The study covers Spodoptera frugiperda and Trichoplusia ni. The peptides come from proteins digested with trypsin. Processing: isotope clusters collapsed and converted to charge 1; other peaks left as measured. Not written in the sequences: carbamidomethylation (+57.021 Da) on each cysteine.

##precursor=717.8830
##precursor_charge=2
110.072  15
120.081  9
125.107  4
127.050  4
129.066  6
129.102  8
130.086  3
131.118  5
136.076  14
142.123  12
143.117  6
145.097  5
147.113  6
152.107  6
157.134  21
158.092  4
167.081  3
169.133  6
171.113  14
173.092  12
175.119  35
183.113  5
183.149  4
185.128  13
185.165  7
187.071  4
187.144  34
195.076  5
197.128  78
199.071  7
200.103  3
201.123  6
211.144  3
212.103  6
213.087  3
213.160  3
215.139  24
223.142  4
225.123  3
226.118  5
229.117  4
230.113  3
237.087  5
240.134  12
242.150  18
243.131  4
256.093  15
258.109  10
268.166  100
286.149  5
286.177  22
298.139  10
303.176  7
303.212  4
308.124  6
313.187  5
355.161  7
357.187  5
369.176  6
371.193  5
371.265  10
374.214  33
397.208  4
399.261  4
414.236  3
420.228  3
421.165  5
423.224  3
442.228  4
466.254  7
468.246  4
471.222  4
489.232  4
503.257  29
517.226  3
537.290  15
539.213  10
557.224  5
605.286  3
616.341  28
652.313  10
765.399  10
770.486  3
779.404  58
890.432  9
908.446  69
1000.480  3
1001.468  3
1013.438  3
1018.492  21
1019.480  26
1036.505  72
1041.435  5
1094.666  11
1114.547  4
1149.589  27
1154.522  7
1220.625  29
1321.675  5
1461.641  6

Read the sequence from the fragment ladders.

Precursor (2+) at m/z 717.8830: neutral mass 1433.751 Da.

y series | from C-terminus | start H2O + H+ (19.018):
y1 175.119: +156.101 = R
y2 303.176: +128.057 = Q
y3 374.214: +71.038 = A
y4 503.257: +129.043 = E
y5 616.341: +113.084 = L/I
y6 779.404: +163.063 = Y
y7 908.446: +129.042 = E
y8 1036.505: +128.059 = Q
y9 1149.589: +113.084 = L/I
y10 1220.625: +71.036 = A
y11 1321.675: +101.050 = T
Difference between MH+ and the last y ion: 113.08 = L/I

b ladder (N-terminus first), start = proton (1.007):
b2 215.139: +214.132 = a gap that fits L/I + T (order open)
b3 286.177: +71.038 = A
b4 399.261: +113.084 = L/I

Spectrum assigned to LTALQEYIEAQR (calc. 1433.751 Da). Caveat: nothing in these steps tells L from I.

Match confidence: 0.99
Marked peaks:
136.076	imm. Y
145.097	int. TA-CO
157.134	int. AL-CO
158.092	y1-NH3
173.092	int. TA
175.119	y1
185.128	int. AL
187.144	a2
197.128	b2-H2O
200.103	int. AQ
215.139	b2
230.113	int. QE-CO
242.150	int. LQ
258.109	int. QE
268.166	b3-H2O
286.149	y2-NH3
286.177	b3
303.176	y2
313.187	int. ALQ
357.187	y3-NH3
371.193	int. LQE
371.265	a4
374.214	y3
399.261	b4
414.236	int. TALQ
442.228	int. ALQE
503.257	y4
616.341	y5
779.404	y6
890.432	y7-H2O
908.446	y7
1018.492	y8-H2O
1019.480	y8-NH3
1036.505	y8
1149.589	y9
1220.625	y10
1321.675	y11